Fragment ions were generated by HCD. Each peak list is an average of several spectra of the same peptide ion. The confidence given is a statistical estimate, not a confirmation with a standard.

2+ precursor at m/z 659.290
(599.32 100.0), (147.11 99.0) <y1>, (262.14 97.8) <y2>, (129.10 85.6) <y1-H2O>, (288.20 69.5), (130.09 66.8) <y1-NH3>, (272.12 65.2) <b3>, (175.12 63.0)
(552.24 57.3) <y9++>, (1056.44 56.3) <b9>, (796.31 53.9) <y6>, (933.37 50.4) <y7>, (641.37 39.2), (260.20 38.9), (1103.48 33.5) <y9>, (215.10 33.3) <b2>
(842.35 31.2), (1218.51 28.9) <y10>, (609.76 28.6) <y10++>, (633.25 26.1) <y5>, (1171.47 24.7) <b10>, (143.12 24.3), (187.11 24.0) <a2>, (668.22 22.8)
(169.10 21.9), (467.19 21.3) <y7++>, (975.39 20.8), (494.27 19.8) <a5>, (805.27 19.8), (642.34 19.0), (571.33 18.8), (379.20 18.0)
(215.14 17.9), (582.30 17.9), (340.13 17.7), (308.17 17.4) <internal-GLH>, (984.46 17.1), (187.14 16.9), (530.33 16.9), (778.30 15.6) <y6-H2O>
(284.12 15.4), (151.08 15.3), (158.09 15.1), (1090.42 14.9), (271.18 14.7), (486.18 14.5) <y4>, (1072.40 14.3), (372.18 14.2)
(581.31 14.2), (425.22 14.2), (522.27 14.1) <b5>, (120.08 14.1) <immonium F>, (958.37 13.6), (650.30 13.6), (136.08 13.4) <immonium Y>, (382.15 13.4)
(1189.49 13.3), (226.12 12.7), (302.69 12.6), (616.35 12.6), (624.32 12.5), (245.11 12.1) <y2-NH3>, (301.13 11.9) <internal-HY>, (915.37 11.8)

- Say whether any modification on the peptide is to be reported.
  Yes, the peptide is modified: a sodium ion in place of a proton on D9.

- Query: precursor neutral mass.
  1316.565 Da = 2 × (m/z − 1.00728).

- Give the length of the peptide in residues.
  It contains 11 residues.

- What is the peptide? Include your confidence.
  VDGLHYFSDDK with a sodium ion in place of a proton (+21.982 Da); the site is not settled - 0.99

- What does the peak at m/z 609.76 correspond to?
  m/z 609.76 is labelled y10++, which refers to the last 10 residues (DGLHYFSDDK), charge 2+.

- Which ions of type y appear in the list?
  y1, y2, y4, y5, y6, y7, y9 and y10.